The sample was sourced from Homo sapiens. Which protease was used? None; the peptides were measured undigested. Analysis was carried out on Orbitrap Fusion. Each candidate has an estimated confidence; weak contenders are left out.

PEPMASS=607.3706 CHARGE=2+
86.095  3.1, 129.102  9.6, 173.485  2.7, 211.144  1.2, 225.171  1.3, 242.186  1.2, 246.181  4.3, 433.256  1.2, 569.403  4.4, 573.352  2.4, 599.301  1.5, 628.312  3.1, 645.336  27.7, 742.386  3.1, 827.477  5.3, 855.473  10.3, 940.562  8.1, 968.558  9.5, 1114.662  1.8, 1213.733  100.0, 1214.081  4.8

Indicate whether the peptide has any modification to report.
Modifications to report: none.

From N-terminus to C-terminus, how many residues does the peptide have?
10 residues in total.

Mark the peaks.
86.095 -> immonium L/I, 246.181 -> y2, 433.256 -> b3, 569.403 -> y5, 628.312 -> b5-NH3, 645.336 -> b5, 742.386 -> b6, 827.477 -> a7, 855.473 -> b7, 940.562 -> a8, 968.558 -> b8, 1213.733 -> p

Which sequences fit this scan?
IRYPDPLIKV
Estimated probability: 0.99

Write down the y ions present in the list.
y2 and y5.

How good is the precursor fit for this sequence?
The mass error is +3.0 ppm, as the calculated m/z is 607.3688.

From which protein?
Small ribosomal subunit protein eS4, X isoform (RPS4X, P62701), residues 147 to 156; it is shared, with other genes numbering 1.